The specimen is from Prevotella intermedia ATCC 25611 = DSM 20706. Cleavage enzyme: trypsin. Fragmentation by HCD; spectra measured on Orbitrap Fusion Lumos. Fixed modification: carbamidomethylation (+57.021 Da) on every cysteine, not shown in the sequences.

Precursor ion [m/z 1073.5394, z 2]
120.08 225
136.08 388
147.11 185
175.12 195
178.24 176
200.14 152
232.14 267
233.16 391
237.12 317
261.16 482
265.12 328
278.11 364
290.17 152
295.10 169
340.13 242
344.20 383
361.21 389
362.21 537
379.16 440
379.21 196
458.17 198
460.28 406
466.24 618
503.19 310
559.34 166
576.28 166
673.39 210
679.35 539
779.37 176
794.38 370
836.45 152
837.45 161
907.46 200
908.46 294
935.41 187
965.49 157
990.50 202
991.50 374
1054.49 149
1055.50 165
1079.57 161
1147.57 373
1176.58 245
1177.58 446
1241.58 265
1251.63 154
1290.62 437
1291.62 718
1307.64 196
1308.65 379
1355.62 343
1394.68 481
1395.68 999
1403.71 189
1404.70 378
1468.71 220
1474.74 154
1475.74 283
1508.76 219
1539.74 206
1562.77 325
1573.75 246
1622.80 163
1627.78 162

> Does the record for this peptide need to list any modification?
Yes, this peptide has methylation on E18.

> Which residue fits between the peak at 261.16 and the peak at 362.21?
Spacing 101.05 -> threonine (T), residue mass 101.05.

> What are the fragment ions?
{"147.11": "y1", "290.17": "y2", "361.21": "y3", "460.28": "y4", "559.34": "y5", "673.39": "y6", "836.45": "y7", "965.49": "y8", "1307.64": "y12", "1394.68": "y13", "261.16": "b2", "362.21": "b3", "1176.58": "y10-NH3", "1290.62": "y12-NH3", "344.20": "b3-H2O", "233.16": "a2", "379.16": "internal TYN", "120.08": "Imm-F", "136.08": "Imm-Y", "837.45": "y7 iso1"}

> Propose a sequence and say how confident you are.
LFTYNISGGDIEYNVVAE(+14.02)K
Assignment confidence: 90%

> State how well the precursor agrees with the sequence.
That is an error of +0.6 ppm, since the calculated m/z is 1073.5388.

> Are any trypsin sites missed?
Zero missed sites.